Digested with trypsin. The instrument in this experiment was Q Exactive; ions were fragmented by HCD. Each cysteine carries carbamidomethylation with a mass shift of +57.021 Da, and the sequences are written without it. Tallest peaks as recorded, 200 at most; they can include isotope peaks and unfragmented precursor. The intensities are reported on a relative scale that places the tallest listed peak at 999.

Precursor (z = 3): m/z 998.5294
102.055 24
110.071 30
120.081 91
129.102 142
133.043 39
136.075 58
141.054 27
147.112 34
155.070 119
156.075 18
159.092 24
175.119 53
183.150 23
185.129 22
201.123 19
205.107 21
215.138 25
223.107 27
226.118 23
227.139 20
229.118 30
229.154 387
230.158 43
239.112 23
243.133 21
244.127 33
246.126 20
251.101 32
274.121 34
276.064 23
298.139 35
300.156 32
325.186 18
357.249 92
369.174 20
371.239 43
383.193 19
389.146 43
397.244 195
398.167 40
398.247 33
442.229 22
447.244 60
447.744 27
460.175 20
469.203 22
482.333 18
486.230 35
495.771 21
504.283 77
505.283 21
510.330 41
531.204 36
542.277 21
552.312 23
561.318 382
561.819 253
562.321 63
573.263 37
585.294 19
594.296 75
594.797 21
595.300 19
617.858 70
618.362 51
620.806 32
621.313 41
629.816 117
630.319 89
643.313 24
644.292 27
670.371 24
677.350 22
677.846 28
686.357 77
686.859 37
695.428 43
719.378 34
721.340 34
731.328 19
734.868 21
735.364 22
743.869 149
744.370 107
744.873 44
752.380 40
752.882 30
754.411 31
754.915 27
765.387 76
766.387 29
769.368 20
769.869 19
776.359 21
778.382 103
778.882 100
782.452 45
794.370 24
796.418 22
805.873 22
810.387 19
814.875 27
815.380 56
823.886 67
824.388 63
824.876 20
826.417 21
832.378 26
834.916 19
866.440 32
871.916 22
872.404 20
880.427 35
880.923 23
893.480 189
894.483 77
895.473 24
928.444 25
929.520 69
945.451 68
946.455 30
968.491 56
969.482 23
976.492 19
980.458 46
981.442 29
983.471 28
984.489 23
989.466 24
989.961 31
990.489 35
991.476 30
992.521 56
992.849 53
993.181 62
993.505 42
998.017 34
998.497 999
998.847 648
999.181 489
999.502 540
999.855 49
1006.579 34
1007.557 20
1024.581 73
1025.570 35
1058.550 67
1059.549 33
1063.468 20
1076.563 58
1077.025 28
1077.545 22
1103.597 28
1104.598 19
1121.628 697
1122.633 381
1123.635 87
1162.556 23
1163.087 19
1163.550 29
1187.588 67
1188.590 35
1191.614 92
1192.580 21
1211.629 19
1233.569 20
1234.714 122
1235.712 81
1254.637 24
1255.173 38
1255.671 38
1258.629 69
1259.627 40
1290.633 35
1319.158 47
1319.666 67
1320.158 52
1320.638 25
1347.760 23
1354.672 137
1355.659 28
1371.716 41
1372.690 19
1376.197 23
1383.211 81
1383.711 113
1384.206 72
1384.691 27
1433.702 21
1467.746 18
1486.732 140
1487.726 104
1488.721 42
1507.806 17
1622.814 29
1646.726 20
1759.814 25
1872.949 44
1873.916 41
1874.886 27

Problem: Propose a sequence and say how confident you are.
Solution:
- KDGNASGTTLLEALDCILPPTRPTDKPL | 99%

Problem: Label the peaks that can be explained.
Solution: y_2 = 229.154, y_3 = 357.249, y_6 = 670.371, y_9 = 1024.581, y_10 = 1121.628, y_10++ = 561.318, y_11 = 1234.714, y_11++ = 617.858, y_13++ = 754.411, b_2 = 244.127, b_5 = 486.230, b_6 = 573.263, b_8 = 731.328, b_9 = 832.378, b_10 = 945.451, b_11 = 1058.550, b_12 = 1187.588, b_12++ = 594.296, b_13 = 1258.629, b_13++ = 629.816, b_14 = 1371.716, b_14++ = 686.357, b_15 = 1486.732, b_15++ = 743.869, b_16++ = 823.886, b_17++ = 880.427, b_18 = 1872.949, b_25++ = 1319.158, b_26++ = 1383.211, y_9-NH3 = 1007.557, y_9-NH3++ = 504.283, y_10-H2O++ = 552.312, y_16-NH3++ = 895.473, b_2-H2O = 226.118, b_4-NH3 = 398.167, b_5-NH3 = 469.203, b_10-NH3 = 928.444, b_12-H2O++ = 585.294, b_13-H2O++ = 620.806, b_14-NH3 = 1354.672, b_14-H2O++ = 677.350, b_14-NH3++ = 677.846, b_15-H2O++ = 734.868, b_15-NH3++ = 735.364, b_16-H2O++ = 814.875, b_16-NH3++ = 815.380, b_17-NH3++ = 871.916, b_19-H2O++ = 976.492, p-H2O+++ = 992.521, int AL = 185.129, int LD-CO = 201.123, int TL = 215.138, int LD = 229.118, int LE = 243.133, int CI-CO = 246.126, int CI = 274.121, int DC = 276.064, int ALD = 300.156, int LDC = 389.146, int PTDK = 442.229, immonium E = 102.055, immonium C(cam) = 133.043, y_2 13C = 230.158, y_10++ 13C = 561.819, y_10++ 13C2 = 562.321, b_12++ 13C = 594.797, b_12++ 13C2 = 595.300, y_11++ 13C = 618.362, b_13-H2O++ 13C = 621.313, b_13++ 13C = 630.319, b_14++ 13C = 686.859, b_15++ 13C = 744.370, b_15++ 13C2 = 744.873, y_13++ 13C = 754.915, b_16++ 13C = 824.388, b_17++ 13C = 880.923, b_10 13C = 946.455, p-H2O+++ 13C = 992.849, p-H2O+++ 13C2 = 993.181, b_11 13C = 1059.549, y_10 13C = 1122.633, y_10 13C2 = 1123.635, b_12 13C = 1188.590, y_11 13C = 1235.712, b_13 13C = 1259.627, b_25++ 13C = 1319.666, b_25++ 13C2 = 1320.158, b_26++ 13C = 1383.711, b_26++ 13C2 = 1384.206, b_15 13C = 1487.726, b_15 13C2 = 1488.721

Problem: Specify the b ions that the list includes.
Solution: b2, b5, b6, b8, b9, b10, b11, b12, b13, b14, b15, b16, b17, b18, b25 and b26.

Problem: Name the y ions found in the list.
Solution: y2, y3, y6, y9, y10, y11 and y13.